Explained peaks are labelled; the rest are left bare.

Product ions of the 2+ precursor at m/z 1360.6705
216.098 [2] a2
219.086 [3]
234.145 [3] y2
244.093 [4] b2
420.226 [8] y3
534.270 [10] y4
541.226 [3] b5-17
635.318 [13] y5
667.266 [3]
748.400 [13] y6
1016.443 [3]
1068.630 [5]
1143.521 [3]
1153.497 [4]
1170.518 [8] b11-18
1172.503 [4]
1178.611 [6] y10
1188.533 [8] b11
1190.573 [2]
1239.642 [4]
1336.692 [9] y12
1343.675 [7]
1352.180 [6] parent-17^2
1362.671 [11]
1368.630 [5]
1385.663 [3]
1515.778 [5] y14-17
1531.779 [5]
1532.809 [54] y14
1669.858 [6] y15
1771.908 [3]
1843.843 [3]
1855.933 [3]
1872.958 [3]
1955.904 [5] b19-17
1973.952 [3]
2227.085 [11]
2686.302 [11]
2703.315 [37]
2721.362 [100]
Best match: QDVNTGSFTTHPVGTGPYILTNWSK
Confidence: 90%
Modifications: none | Formula: C122H182N32O39 | Precursor error: +0.8 ppm | Bonds covered: 10 of 24 | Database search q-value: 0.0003 | Measured neutral mass: 2719.326 Da | Residues whose order the peaks leave open: Q1-D2, V3-T10, P12-V13, G14-T15, G16-I19, S24-K25

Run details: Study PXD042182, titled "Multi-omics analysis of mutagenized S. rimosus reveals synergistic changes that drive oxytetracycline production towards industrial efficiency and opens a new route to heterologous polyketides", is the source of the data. The biological source of the sample is Streptomyces rimosus subsp. rimosus. Sample conditions: material: cells. enzyme=trypsin. The instrument was Q Exactive HF. These are deconvoluted peaks, so an ion of higher charge, the precursor included, can appear at its 1+ m/z.